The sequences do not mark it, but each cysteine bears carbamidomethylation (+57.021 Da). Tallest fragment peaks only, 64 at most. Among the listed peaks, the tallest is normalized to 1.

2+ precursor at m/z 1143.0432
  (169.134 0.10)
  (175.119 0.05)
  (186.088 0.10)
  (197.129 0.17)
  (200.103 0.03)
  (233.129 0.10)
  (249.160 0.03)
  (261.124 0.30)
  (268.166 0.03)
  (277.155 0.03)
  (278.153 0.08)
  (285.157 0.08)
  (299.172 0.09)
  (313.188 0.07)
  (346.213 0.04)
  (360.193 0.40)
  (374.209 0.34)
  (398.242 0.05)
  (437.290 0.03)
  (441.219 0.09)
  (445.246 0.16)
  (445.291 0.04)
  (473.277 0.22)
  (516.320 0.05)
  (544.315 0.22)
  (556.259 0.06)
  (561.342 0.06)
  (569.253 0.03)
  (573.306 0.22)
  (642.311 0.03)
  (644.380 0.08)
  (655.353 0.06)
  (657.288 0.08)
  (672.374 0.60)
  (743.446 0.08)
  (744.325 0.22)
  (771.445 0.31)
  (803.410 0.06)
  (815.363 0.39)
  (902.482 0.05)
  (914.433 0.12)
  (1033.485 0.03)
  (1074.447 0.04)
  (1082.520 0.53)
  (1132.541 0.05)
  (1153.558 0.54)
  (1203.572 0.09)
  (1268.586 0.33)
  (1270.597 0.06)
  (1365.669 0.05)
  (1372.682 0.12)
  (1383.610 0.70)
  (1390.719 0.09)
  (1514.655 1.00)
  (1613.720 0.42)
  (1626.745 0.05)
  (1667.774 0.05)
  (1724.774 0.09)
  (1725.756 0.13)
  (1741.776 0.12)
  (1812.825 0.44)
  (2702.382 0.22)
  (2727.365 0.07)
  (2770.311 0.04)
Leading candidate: VPYIAQVMN(deam)DAPAVASTDYMK
Assignment confidence: 99%
PTMs: deamidation on N9; Formula: C101H157N23O33S2; Calculated mass: 2284.0756 Da; Error: -1.6 ppm; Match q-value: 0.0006; Measured neutral mass: 2284.072 Da; Stretches of unproven order: V1-P2, P12-A13, T17-D18, M20-K21
Explained peaks: 1514.655 y14 | 1383.610 y13 | 672.374 b6 | 1153.558 y11 | 1082.520 y10 | 1812.825 y17 | 1613.720 y15 | 360.193 b3 | 815.363 y7 | 374.209 internal PYI | 1268.586 y12 | 771.445 b7 | 261.124 internal PY | 744.325 y6 | 544.315 b5 | 473.277 b4 | 573.306 internal PYIAQ | 197.129 b2 | 445.246 internal PYIA | 914.433 y8 | 1741.776 y16 | 169.134 a2 | 233.129 internal PY-CO | 1203.572 b11 | 299.172 internal AQV | 441.219 y3 | 644.380 a6 | 657.288 y5 | 743.446 a7 | 278.153 y2 | 313.188 internal IAQ | 655.353 b6-NH3 | 516.320 a5 | 902.482 b8 | 1132.541 b10 | 200.103 internal AQ | 249.160 internal YI-CO | 277.155 internal YI | 268.166 internal PAV

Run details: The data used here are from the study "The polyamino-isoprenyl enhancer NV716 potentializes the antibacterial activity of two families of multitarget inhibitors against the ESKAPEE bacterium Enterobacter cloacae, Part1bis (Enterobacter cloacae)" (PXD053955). Material from Enterobacter cloacae was analysed. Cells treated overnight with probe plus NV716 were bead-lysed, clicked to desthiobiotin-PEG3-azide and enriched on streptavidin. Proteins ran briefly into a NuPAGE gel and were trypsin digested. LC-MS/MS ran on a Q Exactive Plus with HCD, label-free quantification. Experimental condition: strain: ATCC 23355; material: cell lysate; extract: streptavidin enrichment of click-labelled proteins. The peptides result from digestion with trypsin. Mass spectrometer: Q Exactive Plus. Fragment peaks have been charge-reduced to 1+ wherever their charge could be determined.